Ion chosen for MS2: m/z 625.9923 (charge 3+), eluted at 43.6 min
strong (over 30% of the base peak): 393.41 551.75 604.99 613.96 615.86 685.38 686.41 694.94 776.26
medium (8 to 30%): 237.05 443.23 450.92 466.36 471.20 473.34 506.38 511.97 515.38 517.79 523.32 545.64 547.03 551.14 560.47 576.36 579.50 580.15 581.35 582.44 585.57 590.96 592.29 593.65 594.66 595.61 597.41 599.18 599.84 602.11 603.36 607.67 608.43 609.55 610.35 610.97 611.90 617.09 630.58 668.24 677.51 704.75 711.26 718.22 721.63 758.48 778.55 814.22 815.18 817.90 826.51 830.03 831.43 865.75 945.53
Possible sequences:
1) KKALSSM[+57.0215]GANYSSYLAK, probability 35%
2) KK[+57.0215]ALSSMGANYSSYLAK, probability 15%
3) K[+57.0215]KALSSMGANYSSYLAK, probability 15%
4) [+57.0215]-KKALSSMGANYSSYLAK, probability 5%
5) something else, probability 30%
Positional isomers that this scan does not fully resolve.
Peak assignments, assuming the first:
m/z 466.36: b9^2+
m/z 473.34: y8^2+
m/z 523.32: b10^2+
m/z 597.41: b6-H2O
m/z 604.99: b11^2+
m/z 668.24: y6
m/z 830.03: b15^2+
m/z 831.43: y7
m/z 945.53: y8

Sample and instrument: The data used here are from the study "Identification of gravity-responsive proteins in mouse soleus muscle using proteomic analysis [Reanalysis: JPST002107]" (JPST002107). Sampled organism(s): Mus musculus. Digestion protease: trypsin. Fragment spectra were generated by CID and measured on LTQ Orbitrap Elite. The fragment scans are low resolution (about ±0.5 m/z).